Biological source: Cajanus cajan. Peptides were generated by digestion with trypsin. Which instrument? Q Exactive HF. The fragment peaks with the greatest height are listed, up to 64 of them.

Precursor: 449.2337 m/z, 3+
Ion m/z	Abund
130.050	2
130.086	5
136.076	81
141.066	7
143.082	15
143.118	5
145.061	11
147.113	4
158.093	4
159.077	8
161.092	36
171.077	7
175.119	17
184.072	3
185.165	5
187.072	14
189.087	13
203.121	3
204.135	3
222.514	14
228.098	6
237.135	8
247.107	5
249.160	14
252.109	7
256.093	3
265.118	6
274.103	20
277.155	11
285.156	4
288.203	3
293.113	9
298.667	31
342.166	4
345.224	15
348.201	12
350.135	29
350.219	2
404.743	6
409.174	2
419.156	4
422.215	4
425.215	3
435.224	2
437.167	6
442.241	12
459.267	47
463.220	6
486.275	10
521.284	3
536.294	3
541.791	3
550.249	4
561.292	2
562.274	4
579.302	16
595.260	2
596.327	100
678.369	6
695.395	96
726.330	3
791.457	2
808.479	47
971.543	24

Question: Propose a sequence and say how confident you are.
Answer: TSGEYLVHNGIR (0.99)

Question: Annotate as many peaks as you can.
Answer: {"175.12": "y1+", "288.20": "y2+", "345.22": "y3+", "459.27": "y4+", "596.33": "y5+", "298.67": "y5++", "695.40": "y6+", "348.20": "y6++", "808.48": "y7+", "404.74": "y7++", "971.54": "y8+", "486.28": "y8++", "579.30": "y10++", "189.09": "b2+", "158.09": "y1-NH3+", "442.24": "y4-NH3+", "678.37": "y6-NH3+", "791.46": "y7-NH3+", "541.79": "y9-H2O++", "171.08": "b2-H2O+", "228.10": "b3-H2O+", "161.09": "a2+", "145.06": "internal SG", "159.08": "internal GE-CO", "187.07": "internal GE", "237.14": "internal VH", "249.16": "internal YL-CO", "252.11": "internal HN", "256.09": "internal SGE-H2O", "265.12": "internal EY-CO", "274.10": "internal SGE", "277.16": "internal YL", "285.16": "internal NGI", "293.11": "internal EY", "350.14": "internal GEY", "350.22": "internal LVH", "422.22": "internal HNGI", "437.17": "internal SGEY", "463.22": "internal GEYL", "136.08": "Imm-Y"}

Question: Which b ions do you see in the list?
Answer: b2.